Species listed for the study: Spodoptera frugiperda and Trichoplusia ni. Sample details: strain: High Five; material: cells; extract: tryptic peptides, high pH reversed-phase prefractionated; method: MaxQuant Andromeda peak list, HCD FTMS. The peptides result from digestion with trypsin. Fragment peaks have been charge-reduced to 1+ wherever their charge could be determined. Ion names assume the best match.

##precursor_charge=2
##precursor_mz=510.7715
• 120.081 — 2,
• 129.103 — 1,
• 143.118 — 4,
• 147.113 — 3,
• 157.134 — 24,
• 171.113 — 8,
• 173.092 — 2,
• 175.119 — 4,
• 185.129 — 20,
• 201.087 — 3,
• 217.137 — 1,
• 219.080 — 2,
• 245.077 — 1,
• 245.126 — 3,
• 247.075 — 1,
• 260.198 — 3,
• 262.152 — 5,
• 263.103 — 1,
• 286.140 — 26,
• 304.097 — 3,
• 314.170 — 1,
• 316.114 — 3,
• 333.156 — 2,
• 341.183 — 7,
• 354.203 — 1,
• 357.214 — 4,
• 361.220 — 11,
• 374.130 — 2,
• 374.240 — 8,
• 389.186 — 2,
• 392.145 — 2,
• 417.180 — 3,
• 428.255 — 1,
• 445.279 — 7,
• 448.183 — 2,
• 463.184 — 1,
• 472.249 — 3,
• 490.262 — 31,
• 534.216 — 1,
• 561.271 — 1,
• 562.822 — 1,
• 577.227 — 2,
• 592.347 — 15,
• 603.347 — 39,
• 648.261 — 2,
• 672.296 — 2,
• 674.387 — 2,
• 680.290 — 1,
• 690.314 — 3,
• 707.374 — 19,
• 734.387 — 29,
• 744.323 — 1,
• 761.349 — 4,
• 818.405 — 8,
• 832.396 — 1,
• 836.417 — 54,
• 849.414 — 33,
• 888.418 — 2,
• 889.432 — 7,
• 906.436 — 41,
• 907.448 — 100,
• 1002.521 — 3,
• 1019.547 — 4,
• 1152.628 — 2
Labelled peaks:
147.113	y(1)
260.198	y(2)
374.240	y(3)
445.279	y(4)
592.347	y(5)
707.374	y(6)
836.417	y(7)
907.448	y(8)
185.129	b(2)
314.170	b(3)
761.349	b(7)
129.103	y(1)-H2O
357.214	y(3)-NH3
428.255	y(4)-NH3
818.405	y(7)-H2O
744.323	b(7)-NH3
157.134	a(2)
173.092	internal-AE-CO
201.087	internal-AE
245.077	internal-ED
263.103	internal-DF
316.114	internal-AED
333.156	internal-FAN
392.145	internal-EDF
448.183	internal-DFAN
463.184	internal-AEDF
120.081	imm(F)
What it could be: {"IAEDFANLK": "confident"}
PTMs: none | Mass error: -0.3 ppm | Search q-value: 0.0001 | Protein match: Alanine--tRNA ligase (LOC113501557, A0A7E5WDQ2) | Position in protein: 956-964 | Species: Trichoplusia ni | Precursor neutral mass: 1019.528 Da | Order taken from the database: none